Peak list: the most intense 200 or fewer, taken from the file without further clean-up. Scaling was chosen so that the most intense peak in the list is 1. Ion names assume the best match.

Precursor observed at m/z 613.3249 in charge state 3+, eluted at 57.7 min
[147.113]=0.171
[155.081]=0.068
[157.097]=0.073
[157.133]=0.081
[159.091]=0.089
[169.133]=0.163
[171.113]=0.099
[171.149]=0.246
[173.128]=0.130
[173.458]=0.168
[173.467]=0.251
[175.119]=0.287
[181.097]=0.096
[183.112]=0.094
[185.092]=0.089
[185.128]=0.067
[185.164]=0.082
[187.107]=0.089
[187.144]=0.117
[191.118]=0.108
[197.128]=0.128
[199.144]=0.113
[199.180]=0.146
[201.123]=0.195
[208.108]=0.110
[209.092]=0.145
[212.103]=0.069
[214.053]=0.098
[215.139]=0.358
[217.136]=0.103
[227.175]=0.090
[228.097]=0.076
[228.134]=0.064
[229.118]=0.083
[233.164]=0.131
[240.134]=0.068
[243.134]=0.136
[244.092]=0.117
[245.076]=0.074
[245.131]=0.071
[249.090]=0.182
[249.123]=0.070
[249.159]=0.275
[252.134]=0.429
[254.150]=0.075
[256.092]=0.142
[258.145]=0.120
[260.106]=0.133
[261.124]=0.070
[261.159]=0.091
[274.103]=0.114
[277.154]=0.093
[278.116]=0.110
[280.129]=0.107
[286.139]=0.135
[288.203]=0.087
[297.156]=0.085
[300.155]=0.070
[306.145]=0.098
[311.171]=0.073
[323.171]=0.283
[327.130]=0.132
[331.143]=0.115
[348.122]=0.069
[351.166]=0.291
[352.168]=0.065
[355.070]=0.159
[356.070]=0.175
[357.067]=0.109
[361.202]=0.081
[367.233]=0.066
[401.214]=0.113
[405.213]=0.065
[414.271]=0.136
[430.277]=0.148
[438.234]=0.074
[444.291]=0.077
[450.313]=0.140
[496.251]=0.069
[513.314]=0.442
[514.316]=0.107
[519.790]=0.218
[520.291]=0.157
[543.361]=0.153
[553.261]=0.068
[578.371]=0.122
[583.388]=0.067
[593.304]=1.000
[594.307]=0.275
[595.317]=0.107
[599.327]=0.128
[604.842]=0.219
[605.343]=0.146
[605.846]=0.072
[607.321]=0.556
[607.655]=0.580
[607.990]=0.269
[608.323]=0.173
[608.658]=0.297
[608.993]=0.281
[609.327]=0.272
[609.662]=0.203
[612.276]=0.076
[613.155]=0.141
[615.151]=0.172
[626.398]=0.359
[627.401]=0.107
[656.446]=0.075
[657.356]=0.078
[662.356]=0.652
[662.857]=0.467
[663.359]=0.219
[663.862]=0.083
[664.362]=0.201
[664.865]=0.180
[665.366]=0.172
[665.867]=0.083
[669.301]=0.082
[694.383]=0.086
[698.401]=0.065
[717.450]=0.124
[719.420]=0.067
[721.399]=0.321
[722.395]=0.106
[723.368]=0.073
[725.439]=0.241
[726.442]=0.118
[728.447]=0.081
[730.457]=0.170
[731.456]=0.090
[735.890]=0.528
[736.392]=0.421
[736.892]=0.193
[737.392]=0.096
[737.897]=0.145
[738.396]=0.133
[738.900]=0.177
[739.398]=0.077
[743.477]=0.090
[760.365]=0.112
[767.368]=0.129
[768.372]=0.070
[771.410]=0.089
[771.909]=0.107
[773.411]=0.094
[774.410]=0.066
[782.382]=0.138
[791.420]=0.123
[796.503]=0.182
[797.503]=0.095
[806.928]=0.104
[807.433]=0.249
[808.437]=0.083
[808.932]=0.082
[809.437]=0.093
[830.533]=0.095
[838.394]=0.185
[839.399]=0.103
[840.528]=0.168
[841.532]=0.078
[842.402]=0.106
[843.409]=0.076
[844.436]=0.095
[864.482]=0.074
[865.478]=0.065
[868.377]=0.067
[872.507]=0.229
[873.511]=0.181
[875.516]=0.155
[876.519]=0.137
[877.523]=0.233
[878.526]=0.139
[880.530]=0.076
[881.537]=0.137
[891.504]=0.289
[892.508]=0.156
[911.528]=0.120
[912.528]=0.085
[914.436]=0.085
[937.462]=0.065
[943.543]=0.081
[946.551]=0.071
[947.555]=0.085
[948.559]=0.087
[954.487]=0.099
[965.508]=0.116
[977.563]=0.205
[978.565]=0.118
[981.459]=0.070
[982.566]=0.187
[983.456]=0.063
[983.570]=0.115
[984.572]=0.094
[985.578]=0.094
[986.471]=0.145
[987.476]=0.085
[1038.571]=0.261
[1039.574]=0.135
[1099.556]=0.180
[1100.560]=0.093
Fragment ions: 593.304 y5, 662.356 y12(2+), 607.655 precursor-H2O(3+) 13C, 607.321 precursor-H2O(3+), 735.890 y13(2+), 662.857 y12(2+) 13C, 736.392 y13(2+) 13C, 721.399 y6, 351.166 b4-NH3, 891.504 y8, 175.119 y1, 594.307 y5 13C, 607.990 precursor-H2O(3+) 13C2, 1038.571 y9, 663.359 y12(2+) 13C2, 604.842 y11(2+), 519.790 y9(2+), 736.892 y13(2+) 13C2, 1099.556 b11-H2O, 608.323 precursor-H2O(3+) 13C3, 520.291 y9(2+) 13C, 892.508 y8 13C, 605.343 y11(2+) 13C, 986.471 b10-H2O, 209.092 b2-NH3, 782.382 b8-H2O, 286.139 N(+0.98)GI internal, 1039.574 y9 13C, 208.108 b2-H2O, 771.909 y14(2+) 13C, 280.129 b3-NH3, 806.928 y15(2+), 737.392 y13(2+) 13C3, 1100.560 b11-H2O 13C, 771.410 y14(2+), 297.156 b3, 987.476 b10-H2O 13C, 663.862 y12(2+) 13C3, 669.301 b7-H2O, 361.202 y6(2+), 605.846 y11(2+) 13C2, 496.251 y4, 240.134 PAA internal, 352.168 b4-NH3 13C
Rank 1: QPAAFN(+0.98)GIFGIKPTYGR (confidence 99%)
Matched intensity: 33%
Bonds covered: 11 of 16
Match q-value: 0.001
Measured neutral mass: 1836.953 Da
Residues the ladder does not order: Q1-P2, G7-I8, G10-I11, T14-G16

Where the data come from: Enzyme: trypsin. Instrument and fragmentation method: Orbitrap Fusion, HCD.